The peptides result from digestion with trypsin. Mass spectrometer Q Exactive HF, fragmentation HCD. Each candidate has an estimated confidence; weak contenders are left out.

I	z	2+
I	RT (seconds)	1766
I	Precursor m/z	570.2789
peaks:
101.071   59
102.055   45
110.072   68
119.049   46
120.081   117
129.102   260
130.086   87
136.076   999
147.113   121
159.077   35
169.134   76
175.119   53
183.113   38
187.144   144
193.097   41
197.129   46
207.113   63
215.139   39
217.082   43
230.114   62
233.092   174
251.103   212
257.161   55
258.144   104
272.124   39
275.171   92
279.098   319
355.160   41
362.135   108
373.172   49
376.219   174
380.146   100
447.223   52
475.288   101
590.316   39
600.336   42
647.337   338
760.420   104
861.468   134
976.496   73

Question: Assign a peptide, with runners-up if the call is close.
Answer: YDTLGDVTQK (confidence 0.90)

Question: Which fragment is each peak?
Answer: 147.113 -> y1 +K, 275.171 -> y2 +Q, 376.219 -> y3 +T, 475.288 -> y4 +V, 590.316 -> y5 +D, 647.337 -> y6 +G, 760.420 -> y7 +L, 861.468 -> y8 +T, 976.496 -> y9 +D, 279.098 -> b2 +YD, 380.146 -> b3 +T, 129.102 -> y1-H2O, 130.086 -> y1-NH3, 257.161 -> y2-H2O, 258.144 -> y2-NH3, 362.135 -> b3-H2O, 251.103 -> a2, 187.144 -> int(TL-CO), 197.129 -> int(TL-H2O), 215.139 -> int(TL), 217.082 -> int(DT), 230.114 -> int(TQ), 272.124 -> int(GDV), 373.172 -> int(GDVT), 101.071 -> Imm-Q, 136.076 -> Imm-Y

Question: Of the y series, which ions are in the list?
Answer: y1, y2, y3, y4, y5, y6, y7, y8 and y9.

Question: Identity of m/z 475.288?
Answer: m/z 475.288 = y4; the last 4 residues (VTQK), charge 1+.

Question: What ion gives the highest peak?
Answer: mz=136.076; ion=Imm-Y; description=the immonium ion of tyrosine